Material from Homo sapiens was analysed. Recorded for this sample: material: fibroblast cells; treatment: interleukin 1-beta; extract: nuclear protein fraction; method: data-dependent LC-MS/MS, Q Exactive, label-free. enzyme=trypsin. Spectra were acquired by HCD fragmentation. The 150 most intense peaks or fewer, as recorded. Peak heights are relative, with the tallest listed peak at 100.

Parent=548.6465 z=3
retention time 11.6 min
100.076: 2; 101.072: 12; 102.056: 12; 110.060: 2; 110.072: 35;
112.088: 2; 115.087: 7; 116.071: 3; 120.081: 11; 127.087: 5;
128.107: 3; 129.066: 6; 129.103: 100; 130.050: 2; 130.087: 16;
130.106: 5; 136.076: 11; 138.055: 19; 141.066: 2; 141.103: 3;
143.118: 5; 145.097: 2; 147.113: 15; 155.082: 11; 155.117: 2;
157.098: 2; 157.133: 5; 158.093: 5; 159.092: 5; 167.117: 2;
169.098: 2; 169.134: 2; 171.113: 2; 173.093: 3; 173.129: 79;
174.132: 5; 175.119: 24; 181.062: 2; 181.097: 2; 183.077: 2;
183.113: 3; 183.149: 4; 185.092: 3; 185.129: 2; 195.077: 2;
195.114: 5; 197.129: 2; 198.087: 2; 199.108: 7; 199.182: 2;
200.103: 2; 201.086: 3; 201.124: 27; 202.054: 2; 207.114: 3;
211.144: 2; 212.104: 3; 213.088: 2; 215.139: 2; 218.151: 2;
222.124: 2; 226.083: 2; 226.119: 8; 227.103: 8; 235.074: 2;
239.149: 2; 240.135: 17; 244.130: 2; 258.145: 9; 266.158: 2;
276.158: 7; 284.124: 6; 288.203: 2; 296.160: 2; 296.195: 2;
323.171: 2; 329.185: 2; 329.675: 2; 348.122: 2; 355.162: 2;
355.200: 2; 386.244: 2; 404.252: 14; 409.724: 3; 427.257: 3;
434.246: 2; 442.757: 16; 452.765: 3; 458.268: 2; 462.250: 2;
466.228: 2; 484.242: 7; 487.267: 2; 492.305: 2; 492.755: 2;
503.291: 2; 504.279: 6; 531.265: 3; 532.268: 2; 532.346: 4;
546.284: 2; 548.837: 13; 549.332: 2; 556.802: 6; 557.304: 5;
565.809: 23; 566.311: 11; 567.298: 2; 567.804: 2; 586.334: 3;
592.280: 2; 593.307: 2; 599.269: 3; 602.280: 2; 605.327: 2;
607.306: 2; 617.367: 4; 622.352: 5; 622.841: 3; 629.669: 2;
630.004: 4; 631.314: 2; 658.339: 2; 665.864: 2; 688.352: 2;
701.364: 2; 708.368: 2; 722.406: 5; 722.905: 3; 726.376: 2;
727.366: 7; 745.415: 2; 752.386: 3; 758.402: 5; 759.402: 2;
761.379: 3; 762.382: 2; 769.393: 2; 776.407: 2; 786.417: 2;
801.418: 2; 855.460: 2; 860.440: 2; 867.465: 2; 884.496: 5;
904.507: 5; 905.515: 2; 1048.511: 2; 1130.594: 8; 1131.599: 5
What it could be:
- SLLSLPEKEDKKEK (99%)
Calculated mass: 1642.9142 Da
Intensity explained: 48%
Bonds covered: 10 of 13
Species: Homo sapiens
Observed mass: 1642.918 Da
Annotated peaks: 129.103 (y1-H2O) | 173.129 (a2) | 201.124 (b2) | 565.809 (y9(2+)) | 130.087 (y1-NH3) | 147.113 (y1) | 404.252 (y3) | 102.056 (immonium E) | 566.311 (y9(2+) 13C) | 258.145 (y2-H2O) | 1130.594 (y9) | 727.366 (internal-PEKEDK) | 276.158 (y2) | 484.242 (internal-PEKE) | 556.802 (b10(2+)) | 904.507 (y7) | 174.132 (a2 13C) | 722.406 (y12(2+)) | 1131.599 (y9 13C) | 622.352 (y10(2+)) | 130.106 (y1-H2O 13C) | 758.402 (y6-H2O) | 557.304 (b10(2+) 13C) | 532.346 (y4) | 183.113 (b2-H2O) | 722.905 (y12(2+) 13C) | 452.765 (y7(2+)) | 599.269 (internal-PEKED) | 665.864 (y11(2+)) | 759.402 (y6-H2O 13C) | 776.407 (y6) | 905.515 (y7 13C) | 386.244 (y3-H2O) | 296.195 (b3-H2O) | 355.200 (internal-PEK)